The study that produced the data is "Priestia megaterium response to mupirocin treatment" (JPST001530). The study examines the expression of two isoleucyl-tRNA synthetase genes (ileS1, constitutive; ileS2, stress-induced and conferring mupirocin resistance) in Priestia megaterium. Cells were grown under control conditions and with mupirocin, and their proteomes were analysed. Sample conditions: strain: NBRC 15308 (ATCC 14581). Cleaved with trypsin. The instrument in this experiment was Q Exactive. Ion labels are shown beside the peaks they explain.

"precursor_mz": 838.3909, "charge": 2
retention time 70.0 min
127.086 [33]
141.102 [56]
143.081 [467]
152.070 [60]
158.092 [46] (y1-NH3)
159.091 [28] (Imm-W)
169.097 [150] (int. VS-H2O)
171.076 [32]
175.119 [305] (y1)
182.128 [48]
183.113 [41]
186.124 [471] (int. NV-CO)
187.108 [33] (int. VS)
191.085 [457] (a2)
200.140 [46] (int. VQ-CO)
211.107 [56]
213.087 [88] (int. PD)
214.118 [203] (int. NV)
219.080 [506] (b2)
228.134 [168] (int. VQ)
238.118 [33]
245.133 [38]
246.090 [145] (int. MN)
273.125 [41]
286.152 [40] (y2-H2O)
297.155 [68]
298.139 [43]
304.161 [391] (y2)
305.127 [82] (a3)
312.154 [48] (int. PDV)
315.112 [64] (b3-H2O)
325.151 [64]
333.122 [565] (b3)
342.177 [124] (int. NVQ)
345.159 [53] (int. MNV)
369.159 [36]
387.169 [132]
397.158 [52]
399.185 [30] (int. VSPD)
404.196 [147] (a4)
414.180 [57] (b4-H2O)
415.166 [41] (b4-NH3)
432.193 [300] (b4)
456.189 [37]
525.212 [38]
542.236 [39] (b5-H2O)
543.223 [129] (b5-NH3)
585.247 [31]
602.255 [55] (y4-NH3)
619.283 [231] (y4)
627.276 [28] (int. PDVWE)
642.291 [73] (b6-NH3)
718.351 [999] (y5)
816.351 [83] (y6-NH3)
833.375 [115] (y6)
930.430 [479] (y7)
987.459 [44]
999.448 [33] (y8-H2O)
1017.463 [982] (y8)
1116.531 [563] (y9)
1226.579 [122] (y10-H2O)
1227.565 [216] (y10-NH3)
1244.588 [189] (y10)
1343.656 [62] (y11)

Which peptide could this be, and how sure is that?
SMNVQVSPDVWEER
Confidence: 99%
Close rivals: none found

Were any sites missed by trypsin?
There are none.